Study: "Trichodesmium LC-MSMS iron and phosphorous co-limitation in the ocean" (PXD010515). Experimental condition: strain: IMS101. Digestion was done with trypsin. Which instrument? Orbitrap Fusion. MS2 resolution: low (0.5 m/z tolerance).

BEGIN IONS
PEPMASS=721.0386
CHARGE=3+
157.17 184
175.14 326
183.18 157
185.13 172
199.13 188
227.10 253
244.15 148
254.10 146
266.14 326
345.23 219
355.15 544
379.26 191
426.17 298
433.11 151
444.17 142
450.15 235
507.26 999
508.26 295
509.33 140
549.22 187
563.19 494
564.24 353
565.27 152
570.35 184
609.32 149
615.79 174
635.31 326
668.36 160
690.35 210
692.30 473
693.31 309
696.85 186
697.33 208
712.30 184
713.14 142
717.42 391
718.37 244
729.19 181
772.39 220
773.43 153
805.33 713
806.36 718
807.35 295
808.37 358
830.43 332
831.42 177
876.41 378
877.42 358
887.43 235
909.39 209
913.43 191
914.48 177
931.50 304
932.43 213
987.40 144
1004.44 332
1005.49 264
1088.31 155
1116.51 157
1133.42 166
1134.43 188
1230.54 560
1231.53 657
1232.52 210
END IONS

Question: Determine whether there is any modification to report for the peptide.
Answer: Yes, the peptide has carbamidomethylation on C16.

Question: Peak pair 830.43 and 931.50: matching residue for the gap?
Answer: The separation is 101.07, consistent with threonine (T) at residue mass 101.05.

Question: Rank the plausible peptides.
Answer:
  HQLQPILTPEQAIELC(cam)DR, very high, 99%

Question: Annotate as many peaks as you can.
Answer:
y1+	175.14
y3+	450.15
y4+	563.19
y5+	692.30
y6+	805.33
y7+	876.41
y8+	1004.44
y9+	1133.42
y10+	1230.54
y10++	615.79
b2+	266.14
b3+	379.26
b4+	507.26
b4++	254.10
b6+	717.42
b7+	830.43
b8+	931.50
y1-H2O+	157.17
y3-NH3+	433.11
y8-NH3+	987.40
y9-NH3+	1116.51
b8-H2O+	913.43
b10-H2O++	570.35
b4+ iso1	508.26
b7+ iso1	831.42
b8+ iso1	932.43
y8+ iso1	1005.49

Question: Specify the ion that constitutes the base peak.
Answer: m/z 507.26 is due to b4+, that is, the first 4 residues (HQLQ), charge 1+.

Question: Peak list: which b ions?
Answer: b2, b3, b4, b6, b7 and b8.

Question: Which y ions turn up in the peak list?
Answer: y1, y3, y4, y5, y6, y7, y8, y9 and y10.

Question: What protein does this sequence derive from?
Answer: Diaminopimelate epimerase (dapF, Q116P1), residues 22 to 39.